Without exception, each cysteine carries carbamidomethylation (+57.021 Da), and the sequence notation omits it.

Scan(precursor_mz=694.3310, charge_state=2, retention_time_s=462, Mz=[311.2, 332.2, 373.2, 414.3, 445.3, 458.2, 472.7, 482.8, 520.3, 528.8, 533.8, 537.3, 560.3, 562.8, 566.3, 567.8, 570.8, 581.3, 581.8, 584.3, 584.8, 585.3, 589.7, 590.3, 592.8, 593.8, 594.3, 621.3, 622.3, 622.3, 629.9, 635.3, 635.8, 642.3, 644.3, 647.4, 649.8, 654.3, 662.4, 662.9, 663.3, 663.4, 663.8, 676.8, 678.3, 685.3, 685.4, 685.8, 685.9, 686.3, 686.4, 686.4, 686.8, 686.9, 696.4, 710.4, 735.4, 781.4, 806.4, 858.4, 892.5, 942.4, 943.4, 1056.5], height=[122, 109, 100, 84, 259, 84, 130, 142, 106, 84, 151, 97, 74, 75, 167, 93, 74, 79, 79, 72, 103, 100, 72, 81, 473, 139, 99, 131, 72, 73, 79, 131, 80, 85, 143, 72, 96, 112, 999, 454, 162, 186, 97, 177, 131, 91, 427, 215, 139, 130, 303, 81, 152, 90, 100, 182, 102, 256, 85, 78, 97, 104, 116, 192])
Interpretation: TTM(+15.99)EKAGAHLQGGA (99%)
Mods: oxidation on M3
Molecular formula: C56H94N18O21S
Calculated mass: 1386.6562 Da
Bonds covered: 7 of 13
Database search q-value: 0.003
From protein: Glyceraldehyde-3-phosphate dehydrogenase (GAPDH, P04406)
Stretches of unproven order: T1-K5, G12-A14
Fragment annotation:
332.2  y4
445.3  y5
710.4  y8
781.4  y9
678.3  b6
735.4  b7
806.4  b8
943.4  b9
1056.5  b10
592.8  b11^2
892.5  y10-NH3
590.3  b5-NH3
685.4  p-H2O^2

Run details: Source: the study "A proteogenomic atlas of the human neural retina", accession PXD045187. The sample material stems from Homo sapiens. Conditions of this sample: material: neural retina; clinical group: healthy (no visual impairment). The digesting enzyme was chymotrypsin. The instrument used was timsTOF Pro 2. Fragments were measured at unit resolution, so match them within 0.5 m/z.